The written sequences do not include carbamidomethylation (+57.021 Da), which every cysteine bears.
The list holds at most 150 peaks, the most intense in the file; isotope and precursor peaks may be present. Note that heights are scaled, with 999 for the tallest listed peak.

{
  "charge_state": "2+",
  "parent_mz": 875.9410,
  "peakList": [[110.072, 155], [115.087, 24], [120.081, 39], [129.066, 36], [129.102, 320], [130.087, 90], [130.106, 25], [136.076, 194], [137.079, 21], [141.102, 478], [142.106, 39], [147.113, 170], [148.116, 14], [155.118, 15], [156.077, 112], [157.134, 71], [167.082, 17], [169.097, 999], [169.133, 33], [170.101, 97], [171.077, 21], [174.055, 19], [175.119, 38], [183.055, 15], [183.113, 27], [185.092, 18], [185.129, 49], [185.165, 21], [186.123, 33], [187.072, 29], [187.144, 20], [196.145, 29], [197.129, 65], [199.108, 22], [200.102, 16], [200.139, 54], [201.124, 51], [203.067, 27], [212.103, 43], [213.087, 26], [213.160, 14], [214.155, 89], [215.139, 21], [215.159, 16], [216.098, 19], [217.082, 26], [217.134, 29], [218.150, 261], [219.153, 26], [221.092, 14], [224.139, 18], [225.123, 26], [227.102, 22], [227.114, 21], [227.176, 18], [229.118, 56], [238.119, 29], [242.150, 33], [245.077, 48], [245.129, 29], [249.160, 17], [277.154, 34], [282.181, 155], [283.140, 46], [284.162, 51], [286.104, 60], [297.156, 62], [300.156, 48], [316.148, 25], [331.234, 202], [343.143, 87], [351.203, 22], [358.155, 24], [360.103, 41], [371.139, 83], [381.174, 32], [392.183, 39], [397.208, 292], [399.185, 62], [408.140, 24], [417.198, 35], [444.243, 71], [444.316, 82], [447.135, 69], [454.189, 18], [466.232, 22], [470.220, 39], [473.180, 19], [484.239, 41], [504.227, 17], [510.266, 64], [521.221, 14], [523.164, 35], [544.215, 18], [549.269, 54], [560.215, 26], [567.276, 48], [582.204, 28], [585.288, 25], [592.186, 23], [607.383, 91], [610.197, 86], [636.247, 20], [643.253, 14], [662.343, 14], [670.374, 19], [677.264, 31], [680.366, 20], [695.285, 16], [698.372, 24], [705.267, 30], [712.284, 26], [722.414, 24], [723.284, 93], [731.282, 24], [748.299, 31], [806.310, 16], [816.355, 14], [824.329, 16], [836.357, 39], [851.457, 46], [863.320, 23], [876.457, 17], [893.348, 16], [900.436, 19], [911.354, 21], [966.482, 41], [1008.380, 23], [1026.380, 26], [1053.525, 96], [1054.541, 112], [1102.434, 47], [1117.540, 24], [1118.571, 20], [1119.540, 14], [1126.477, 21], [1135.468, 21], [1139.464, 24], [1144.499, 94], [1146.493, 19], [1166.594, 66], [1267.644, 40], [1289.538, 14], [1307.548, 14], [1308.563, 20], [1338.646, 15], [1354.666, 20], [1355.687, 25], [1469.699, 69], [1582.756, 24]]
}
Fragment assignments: 147.11 [y1 +K], 218.15 [y2 +A], 331.23 [y3 +I], 444.32 [y4 +I], 607.38 [y5 +Y], 722.41 [y6 +D], 851.46 [y7 +E], 966.48 [y8 +D], 1166.59 [y10 +LS], 1267.64 [y11 +T], 1354.67 [y12 +S], 1469.70 [y13 +D], 169.10 [b2 +PA], 282.18 [b3 +I], 397.21 [b4 +D], 484.24 [b5 +S], 585.29 [b6 +T], 698.37 [b7 +L], 900.44 [b9 +SD], 1144.50 [b11 +ED], 129.10 [y1-H2O], 130.09 [y1-NH3], 200.14 [y2-H2O], 201.12 [y2-NH3], 466.23 [b5-H2O], 567.28 [b6-H2O], 680.37 [b7-H2O], 141.10 [a2], 670.37 [a7], 157.13 [internal AI-CO], 185.13 [internal AI], 187.14 [internal TL-CO], 197.13 [internal TL-H2O], 203.07 [internal DS], 215.14 [internal TL], 217.08 [internal DE-CO], 227.18 [internal II], 229.12 [internal ID], 245.08 [internal DE], 249.16 [internal YI-CO], 277.15 [internal YI], 300.16 [internal AID], 316.15 [internal IDS], 360.10 [internal DED], 392.18 [internal DYI], 408.14 [internal EDY], 417.20 [internal IDST], 447.14 [internal SDED], 521.22 [internal EDYI], 523.16 [internal DEDY], 136.08 [imm Y], 130.11 [y1-H2O isotope], 137.08 [imm Y isotope], 142.11 [a2 isotope], 148.12 [y1 isotope], 170.10 [b2 isotope], 219.15 [y2 isotope]
Interpretation: PAIDSTLSDEDYIIAK
Probability correct: 99%
Theoretical neutral mass: 1749.8673 Da
Mass error: +0.1 ppm
Intensity explained: 62%
Backbone bonds with an ion: 14 of 15
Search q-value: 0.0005
Protein match: Integrator complex subunit 10 (LOC118273298, A0A9R0DAD1)
Position in protein: 2-17
Precursor neutral mass: 1749.867 Da

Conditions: The study covers Spodoptera frugiperda and Trichoplusia ni. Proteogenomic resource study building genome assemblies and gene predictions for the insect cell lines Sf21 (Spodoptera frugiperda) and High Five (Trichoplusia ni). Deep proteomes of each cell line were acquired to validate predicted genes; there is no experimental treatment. Experimental condition: strain: Sf21; material: cells; extract: tryptic peptides, high pH reversed-phase prefractionated; method: MaxQuant Andromeda peak list, HCD FTMS. Protein digestion was performed with trypsin. Charge deconvolution was applied to those fragments whose charge was readable.